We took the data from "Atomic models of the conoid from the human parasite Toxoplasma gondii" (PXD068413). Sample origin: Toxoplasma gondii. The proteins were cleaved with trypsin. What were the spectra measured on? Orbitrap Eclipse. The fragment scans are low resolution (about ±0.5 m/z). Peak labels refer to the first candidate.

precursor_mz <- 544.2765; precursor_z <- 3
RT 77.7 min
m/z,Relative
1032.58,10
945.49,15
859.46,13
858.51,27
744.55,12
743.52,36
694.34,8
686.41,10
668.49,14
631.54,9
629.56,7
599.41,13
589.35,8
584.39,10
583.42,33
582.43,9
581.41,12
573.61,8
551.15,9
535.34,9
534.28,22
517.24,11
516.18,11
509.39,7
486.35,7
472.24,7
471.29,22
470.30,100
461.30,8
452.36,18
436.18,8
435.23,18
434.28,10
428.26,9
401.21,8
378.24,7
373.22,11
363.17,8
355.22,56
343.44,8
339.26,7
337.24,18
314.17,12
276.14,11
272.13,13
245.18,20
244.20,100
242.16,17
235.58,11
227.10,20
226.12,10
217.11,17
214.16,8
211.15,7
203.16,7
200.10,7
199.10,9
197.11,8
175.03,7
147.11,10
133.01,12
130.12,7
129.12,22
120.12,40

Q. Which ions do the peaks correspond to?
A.
y1 +K	147.11
y2 +P	244.20
y3 +E	373.22
y4 +P	470.30
y5 +L	583.42
y6 +C(cam)	743.52
y7 +D	858.51
y8 +S	945.49
y9 +S	1032.58
b2 +QL	242.16
b3 +L	355.22
b4 +P	452.36
b5 +F	599.41
b6 +S	686.41
b12(2+)	694.34
y1-H2O	129.12
b3-H2O	337.24
b4-H2O	434.28
b6-H2O	668.49
b7-H2O(2+)	378.24
a2	214.16
b5-H2O or b10(2+)	581.41
imm F	120.12
y4 iso1	471.29
y5 iso1	584.39
y6 iso1	744.55
y7 iso1	859.46

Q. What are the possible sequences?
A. QLLPFSSDC(cam)LPEPK
Confidence: firm

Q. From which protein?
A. Transmembrane protein (TGME49_311230, A0A125YPQ0), residues 3601 to 3614.

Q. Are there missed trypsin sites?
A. There are none.

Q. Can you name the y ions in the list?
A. y1, y2, y3, y4, y5, y6, y7, y8 and y9.